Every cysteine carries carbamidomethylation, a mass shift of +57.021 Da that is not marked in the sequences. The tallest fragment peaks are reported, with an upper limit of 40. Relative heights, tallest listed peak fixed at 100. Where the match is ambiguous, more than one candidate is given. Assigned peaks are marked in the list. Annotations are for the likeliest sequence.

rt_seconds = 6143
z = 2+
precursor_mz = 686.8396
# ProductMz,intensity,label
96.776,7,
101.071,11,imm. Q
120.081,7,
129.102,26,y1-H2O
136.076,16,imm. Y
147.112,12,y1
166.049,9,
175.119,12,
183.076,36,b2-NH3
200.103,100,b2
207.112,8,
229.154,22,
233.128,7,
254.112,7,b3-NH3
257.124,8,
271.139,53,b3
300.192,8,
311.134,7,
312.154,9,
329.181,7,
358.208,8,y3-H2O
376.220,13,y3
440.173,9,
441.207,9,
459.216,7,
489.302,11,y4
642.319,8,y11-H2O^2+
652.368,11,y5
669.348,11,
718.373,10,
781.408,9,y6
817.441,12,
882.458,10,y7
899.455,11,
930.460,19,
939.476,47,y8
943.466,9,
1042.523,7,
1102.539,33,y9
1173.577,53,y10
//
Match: AQAYGTEYIQTK - confident, 99%
Modifications: none | Molecular formula: C61H93N15O21 | Error: -1.7 ppm | Explained intensity: 68% | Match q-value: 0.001 | Precursor neutral mass: 1371.665 Da | Cleavage: one end was not made by the enzyme

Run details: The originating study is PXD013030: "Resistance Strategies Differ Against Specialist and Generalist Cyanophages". Sample details: organism: Synechococcus; treatment: cyanophage infection. enzyme=trypsin. Instrument: Q Exactive (fragmentation by HCD).